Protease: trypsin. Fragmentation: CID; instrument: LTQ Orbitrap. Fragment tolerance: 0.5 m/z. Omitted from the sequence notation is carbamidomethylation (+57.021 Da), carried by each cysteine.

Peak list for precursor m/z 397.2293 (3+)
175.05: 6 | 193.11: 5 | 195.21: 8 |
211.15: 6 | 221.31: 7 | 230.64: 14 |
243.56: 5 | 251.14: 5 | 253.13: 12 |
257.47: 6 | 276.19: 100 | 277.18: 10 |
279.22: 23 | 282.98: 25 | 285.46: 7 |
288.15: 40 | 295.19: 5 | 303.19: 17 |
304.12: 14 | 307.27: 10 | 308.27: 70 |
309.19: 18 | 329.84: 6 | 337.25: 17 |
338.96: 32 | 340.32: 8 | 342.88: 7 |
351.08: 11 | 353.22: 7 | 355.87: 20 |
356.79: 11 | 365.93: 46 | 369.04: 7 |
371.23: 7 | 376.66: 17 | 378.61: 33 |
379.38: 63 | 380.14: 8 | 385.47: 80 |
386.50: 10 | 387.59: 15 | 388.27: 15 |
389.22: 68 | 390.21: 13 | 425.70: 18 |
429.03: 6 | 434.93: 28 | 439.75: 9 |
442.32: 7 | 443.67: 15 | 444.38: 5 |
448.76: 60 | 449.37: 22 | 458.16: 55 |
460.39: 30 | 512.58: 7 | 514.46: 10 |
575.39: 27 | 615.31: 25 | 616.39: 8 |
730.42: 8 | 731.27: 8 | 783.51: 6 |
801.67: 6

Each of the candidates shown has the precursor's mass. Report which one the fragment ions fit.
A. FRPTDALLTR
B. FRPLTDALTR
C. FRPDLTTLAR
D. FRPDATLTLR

Answer: B
Matched b and y ions per candidate: 10 for A, 19 for B, 8 for C and 8 for D.

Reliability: high
Fragment annotation: 276.19: y2, 308.27: b5^2, 389.22: y3, 448.76: b8-H2O^2, 458.16: b8^2, 365.93: b6^2, 288.15: y5^2, 338.96: y6^2, 460.39: y4, 434.93: y8-H2O^2, 575.39: y5, 615.31: b5, 279.22: y5-H2O^2, 443.67: y8^2, 230.64: y4^2, 390.21: y3 M+1, 514.46: b4, 195.21: y3^2, 730.42: b6, 616.39: b5 M+1, 442.32: y4-H2O, 371.23: y3-H2O, 783.51: b7-H2O, 329.84: y6-H2O^2, 175.05: y1